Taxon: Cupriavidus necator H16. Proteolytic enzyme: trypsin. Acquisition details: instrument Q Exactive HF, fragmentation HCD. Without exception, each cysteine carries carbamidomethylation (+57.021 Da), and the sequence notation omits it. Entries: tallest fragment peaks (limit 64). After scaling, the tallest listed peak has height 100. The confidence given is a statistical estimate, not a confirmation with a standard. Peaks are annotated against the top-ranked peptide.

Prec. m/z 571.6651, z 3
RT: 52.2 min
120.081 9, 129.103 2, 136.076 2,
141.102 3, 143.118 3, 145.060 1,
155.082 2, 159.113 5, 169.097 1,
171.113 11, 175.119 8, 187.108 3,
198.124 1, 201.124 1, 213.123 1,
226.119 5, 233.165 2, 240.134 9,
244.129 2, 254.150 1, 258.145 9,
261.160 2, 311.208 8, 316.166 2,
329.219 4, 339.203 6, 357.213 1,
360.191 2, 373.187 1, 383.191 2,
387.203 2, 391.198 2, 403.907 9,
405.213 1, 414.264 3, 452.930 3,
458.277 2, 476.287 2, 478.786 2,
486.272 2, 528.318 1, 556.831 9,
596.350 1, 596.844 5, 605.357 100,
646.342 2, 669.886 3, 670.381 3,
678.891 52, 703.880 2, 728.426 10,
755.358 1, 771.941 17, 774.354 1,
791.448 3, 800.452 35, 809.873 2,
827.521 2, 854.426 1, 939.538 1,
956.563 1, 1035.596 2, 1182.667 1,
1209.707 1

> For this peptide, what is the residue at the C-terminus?
Residue: arginine (R).

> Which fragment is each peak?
{"Imm-F": 120.081, "a2": 143.118, "internal GS": 145.060, "internal PG": 155.082, "internal SV-28": 159.113, "internal SV-18": 169.097, "b2": 171.113, "y1": 175.119, "internal SV": 187.108, "internal GSV-18": 226.119, "b3-18": 240.134, "internal GSV": 244.129, "internal PGV": 254.150, "b3": 258.145, "a4": 329.219, "b4-18": 339.203, "b4": 357.213, "internal PGVE": 383.191, "internal GSVF": 391.198, "y8^2+": 414.264, "y9^2+": 478.786, "b5-18": 486.272, "y10^2+": 528.318, "y11^2+": 556.831, "y12-18^2+": 596.350, "y12-17^2+": 596.844, "y12^2+": 605.357, "y13-18^2+": 669.886, "y13-17^2+": 670.381, "y13^2+": 678.891, "y14^2+": 728.426, "y15^2+": 771.941, "y16-18^2+": 791.448, "y16^2+": 800.452, "y8": 827.521, "y9-17": 939.538, "y9": 956.563, "y12": 1209.707}

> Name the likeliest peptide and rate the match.
1. LGSVFPGVEAGLAALRR (prob. 0.99)

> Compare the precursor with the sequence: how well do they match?
With a calculated m/z of 571.6651, the error comes to +0.1 ppm.

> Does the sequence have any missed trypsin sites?
The missed-cleavage count is 1, with no cut after R16.

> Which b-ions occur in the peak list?
b2, b3 and b4.

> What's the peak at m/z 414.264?
m/z 414.264 = y8^2+; the last 8 residues (AGLAALRR), charge 2+.